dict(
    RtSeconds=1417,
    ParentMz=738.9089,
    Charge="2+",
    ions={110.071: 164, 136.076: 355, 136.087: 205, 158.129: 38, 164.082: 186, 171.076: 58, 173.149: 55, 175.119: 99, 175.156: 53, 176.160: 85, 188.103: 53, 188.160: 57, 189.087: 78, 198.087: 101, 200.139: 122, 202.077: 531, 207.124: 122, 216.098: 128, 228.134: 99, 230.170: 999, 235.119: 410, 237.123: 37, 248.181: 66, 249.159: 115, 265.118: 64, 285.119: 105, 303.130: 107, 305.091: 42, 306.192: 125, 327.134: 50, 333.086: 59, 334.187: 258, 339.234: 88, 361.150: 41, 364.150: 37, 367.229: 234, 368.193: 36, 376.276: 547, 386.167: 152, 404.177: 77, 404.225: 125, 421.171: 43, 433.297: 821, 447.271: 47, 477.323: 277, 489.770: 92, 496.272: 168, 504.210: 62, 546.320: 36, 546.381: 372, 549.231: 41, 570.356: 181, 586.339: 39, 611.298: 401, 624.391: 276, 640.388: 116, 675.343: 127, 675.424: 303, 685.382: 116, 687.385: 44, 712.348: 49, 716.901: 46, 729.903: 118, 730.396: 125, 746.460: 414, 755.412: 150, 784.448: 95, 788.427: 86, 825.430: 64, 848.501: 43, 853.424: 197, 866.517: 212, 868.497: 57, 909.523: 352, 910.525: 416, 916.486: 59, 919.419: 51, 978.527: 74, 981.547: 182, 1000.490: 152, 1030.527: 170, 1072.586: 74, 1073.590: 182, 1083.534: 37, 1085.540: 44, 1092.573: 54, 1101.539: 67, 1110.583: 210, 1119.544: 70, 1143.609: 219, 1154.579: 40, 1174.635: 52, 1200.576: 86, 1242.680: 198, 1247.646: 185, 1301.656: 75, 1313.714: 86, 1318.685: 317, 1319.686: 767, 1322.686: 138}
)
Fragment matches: 376.28: y1 +K(+229.16), 477.32: y2 +T, 624.39: y3 +F, 866.52: y5 +EI, 981.55: y6 +N(+0.98), 1110.58: y7 +E, 367.23: b1 +(+229.16)-H, 496.27: b2 +E, 611.30: b3 +N(+0.98), 853.42: b5 +EI, 1000.49: b6 +F, 1101.54: b7 +T, 848.50: y5-H2O, 1092.57: y7-H2O, 1083.53: b7-H2O, 339.23: a1, 825.43: a5, 729.90: p-H2O^2, 730.40: p-NH3^2, 110.07: H immonium, 230.17: cleaved tag
Suggested sequence: (+229.16)-HEN(+0.98)EIFTK(+229.16) [secure, 99%]
Formula: C61[13C]8H107N13[15N]2O20
Mass error: +0.4 ppm
Bonds covered: 6 of 7
Observed mass: 1475.803 Da

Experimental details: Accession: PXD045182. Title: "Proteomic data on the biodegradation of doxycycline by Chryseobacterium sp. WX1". In terms of species, the sample is from Chryseobacterium sp. P567. Recorded for this sample: strain: WX1; material: cells; time: 24 h; medium: doxycycline degradation medium. The enzyme used for digestion was trypsin. The peptide ions were fragmented by HCD; the mass spectrometer was Orbitrap Exploris 480.